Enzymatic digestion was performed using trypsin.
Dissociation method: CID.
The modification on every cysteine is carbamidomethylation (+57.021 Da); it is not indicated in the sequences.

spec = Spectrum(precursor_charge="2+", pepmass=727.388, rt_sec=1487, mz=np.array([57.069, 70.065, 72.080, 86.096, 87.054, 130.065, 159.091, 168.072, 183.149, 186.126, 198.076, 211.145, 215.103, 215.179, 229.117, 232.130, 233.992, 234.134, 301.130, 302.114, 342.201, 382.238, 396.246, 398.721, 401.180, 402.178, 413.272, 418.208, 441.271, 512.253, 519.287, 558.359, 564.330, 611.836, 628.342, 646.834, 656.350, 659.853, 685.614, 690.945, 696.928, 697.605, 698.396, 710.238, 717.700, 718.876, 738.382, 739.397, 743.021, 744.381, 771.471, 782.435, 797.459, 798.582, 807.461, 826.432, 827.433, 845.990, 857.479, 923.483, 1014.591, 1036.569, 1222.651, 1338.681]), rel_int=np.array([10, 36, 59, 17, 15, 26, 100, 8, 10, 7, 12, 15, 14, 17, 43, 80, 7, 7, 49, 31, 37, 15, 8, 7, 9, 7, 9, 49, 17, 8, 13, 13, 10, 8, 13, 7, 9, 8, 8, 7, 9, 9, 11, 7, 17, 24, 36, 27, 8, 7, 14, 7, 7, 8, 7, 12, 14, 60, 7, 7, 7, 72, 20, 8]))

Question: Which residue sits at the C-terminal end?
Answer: V (valine).

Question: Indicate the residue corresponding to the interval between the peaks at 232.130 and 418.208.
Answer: Observed 186.078, residue mass 186.079, matched to tryptophan (W).

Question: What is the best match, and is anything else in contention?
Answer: IPASELQSPIWNV [99%]

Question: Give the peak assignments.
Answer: 232.130 = y2 | 418.208 = y3 | 628.342 = y5 | 211.145 = b2 | 739.397 = b7 | 826.432 = b8 | 923.483 = b9 | 1036.569 = b10 | 1222.651 = b11 | 215.103 = y2-NH3 | 401.180 = y3-NH3 | 183.149 = a2 | 718.876 = p-NH3^2 | 301.130 = internal-WN | 70.065 = Imm-P | 72.080 = Imm-V | 86.096 = Imm-L/I | 87.054 = Imm-N | 159.091 = Imm-W

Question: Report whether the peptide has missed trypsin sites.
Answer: None were missed.

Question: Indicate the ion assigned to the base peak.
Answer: At m/z 159.091: Imm-W, corresponding to the immonium ion of tryptophan.

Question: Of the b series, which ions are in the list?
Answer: b2, b7, b8, b9, b10 and b11.